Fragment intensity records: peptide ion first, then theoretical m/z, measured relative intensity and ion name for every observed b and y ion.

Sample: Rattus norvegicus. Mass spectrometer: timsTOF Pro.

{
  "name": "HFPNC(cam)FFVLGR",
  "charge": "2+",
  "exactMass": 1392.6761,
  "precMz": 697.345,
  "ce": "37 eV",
  "MZ": [738.430,591.361,444.293,285.135,345.224,1109.556],
  "h": [1.000,0.567,0.512,0.402,0.402,0.157],
  "annotation": ["y6","y5","y4","b2","y3","y9"]
}

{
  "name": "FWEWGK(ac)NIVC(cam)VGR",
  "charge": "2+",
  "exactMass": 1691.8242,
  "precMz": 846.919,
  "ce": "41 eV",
  "MZ": [463.198,334.155,649.277,232.140,703.392,491.239,876.404,1359.684,817.435,1044.562,1230.641,987.540,331.209,590.308,706.298,1461.698,1103.531,990.447],
  "h": [1.000,0.552,0.546,0.477,0.471,0.466,0.466,0.448,0.443,0.419,0.408,0.362,0.356,0.333,0.316,0.281,0.253,0.063],
  "annotation": ["b3","b2","b4","y2","y6","y4","b6","y11","y7","y9","y10","y8","y3","y5","b5","b11","b8","b7"]
}

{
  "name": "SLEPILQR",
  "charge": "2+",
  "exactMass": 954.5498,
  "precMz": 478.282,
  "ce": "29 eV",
  "MZ": [626.398,529.346,755.441,416.262,201.123,330.166,427.219],
  "h": [1.000,0.256,0.245,0.204,0.143,0.112,0.037],
  "annotation": ["y5","y4","y6","y3","b2","b3","b4"]
}

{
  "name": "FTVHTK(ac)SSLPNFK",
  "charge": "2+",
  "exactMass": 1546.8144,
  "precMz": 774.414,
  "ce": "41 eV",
  "MZ": [505.277,294.181,930.468,586.298,705.393,792.425,843.436,618.361,408.224,756.404,1043.552,1254.648,962.531,1063.578,249.123,1299.706,1200.637,485.251],
  "h": [1.000,0.903,0.864,0.727,0.474,0.448,0.442,0.428,0.416,0.390,0.383,0.364,0.338,0.299,0.221,0.162,0.078,0.058],
  "annotation": ["y4","y2","b8","b5","y6","y7","b7","y5","y3","b6","b9","b11","y8","y9","b2","y11","y10","b4"]
}

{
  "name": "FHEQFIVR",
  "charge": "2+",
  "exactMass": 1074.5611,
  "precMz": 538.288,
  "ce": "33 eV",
  "MZ": [791.441,662.398,542.236,285.135,274.187,534.340,928.500,387.271,414.177,802.388],
  "h": [1.000,0.300,0.260,0.180,0.140,0.127,0.100,0.096,0.089,0.084],
  "annotation": ["y6","y5","b4","b2","y2","y4","y7","y3","b3","b6"]
}

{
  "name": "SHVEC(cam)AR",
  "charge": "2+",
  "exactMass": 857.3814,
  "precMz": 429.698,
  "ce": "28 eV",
  "MZ": [535.229,634.298,225.098,613.240,453.209,246.156,406.187,324.167],
  "h": [1.000,0.476,0.302,0.284,0.240,0.181,0.136,0.125],
  "annotation": ["y4","y5","b2","b5","b4","y2","y3","b3"]
}